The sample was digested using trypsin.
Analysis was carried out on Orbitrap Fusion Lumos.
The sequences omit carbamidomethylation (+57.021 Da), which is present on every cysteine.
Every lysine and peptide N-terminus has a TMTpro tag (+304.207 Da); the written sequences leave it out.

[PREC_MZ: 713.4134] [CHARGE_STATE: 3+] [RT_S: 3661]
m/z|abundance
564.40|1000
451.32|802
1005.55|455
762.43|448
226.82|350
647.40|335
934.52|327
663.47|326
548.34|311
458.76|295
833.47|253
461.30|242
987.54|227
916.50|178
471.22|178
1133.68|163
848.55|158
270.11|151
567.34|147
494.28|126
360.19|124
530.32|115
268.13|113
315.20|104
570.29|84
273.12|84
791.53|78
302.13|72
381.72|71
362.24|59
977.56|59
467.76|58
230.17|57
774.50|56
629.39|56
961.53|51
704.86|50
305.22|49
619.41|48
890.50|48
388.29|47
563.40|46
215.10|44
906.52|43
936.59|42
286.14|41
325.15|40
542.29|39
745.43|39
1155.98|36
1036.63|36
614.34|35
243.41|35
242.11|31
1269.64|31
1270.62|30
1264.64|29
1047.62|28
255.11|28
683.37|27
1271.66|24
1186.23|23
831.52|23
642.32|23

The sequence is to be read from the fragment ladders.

The precursor ion (m/z 713.4134, charge 3+) has a neutral mass of 2137.218 Da.

y series read C-terminus first; origin at water plus a proton (19.018):
y1 451.32: +432.30 = K(+304.21)
y2 564.40: +113.08 = L/I
y3 663.47: +99.07 = V
y4 791.53: +128.06 = Q
y5 848.55: +57.02 = G
y7 1036.63: +188.08 = perhaps G + M, or S + T (order unknown)
y8 1133.68: +97.05 = P
Taking the last y ion from MH+ leaves 1004.55 = a gap that this step does not resolve

Take a proton (1.007) as the start and read the b series from the N-terminus:
b1 362.24: +361.23 = G with the terminal +304.21
b2 461.30: +99.06 = V
b3 548.34: +87.04 = S
b4 647.40: +99.06 = V
b5 762.43: +115.03 = D
b6 833.47: +71.04 = A
b7 934.52: +101.05 = T
b8 1005.55: +71.03 = A

Result: GVSVDATAP(188.08 Da)GQVLK, incomplete where a mass is shown. L = Leu or Ile.

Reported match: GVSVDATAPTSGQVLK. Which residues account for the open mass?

TS accounts for the 188.08 gap (calc. 188.080).
The peptide's calculated mass is 2137.224 Da.

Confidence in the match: 0.99
Peak annotations: 451.32 (y1); 564.40 (y2); 663.47 (y3); 791.53 (y4); 848.55 (y5); 1036.63 (y7); 1133.68 (y8); 567.34 (y8++); 362.24 (b1); 461.30 (b2); 548.34 (b3); 647.40 (b4); 762.43 (b5); 833.47 (b6); 934.52 (b7); 1005.55 (b8); 774.50 (y4-NH3); 831.52 (y5-NH3); 530.32 (b3-H2O); 629.39 (b4-H2O); 916.50 (b7-H2O); 987.54 (b8-H2O); 619.41 (a4); 906.52 (a7); 977.56 (a8); 215.10 (int VD); 255.11 (int SGQ-H2O); 273.12 (int SGQ); 286.14 (int VDA); 302.13 (int SVD); 471.22 (int PTSGQ); 570.29 (int PTSGQV); 305.22 (intact tag)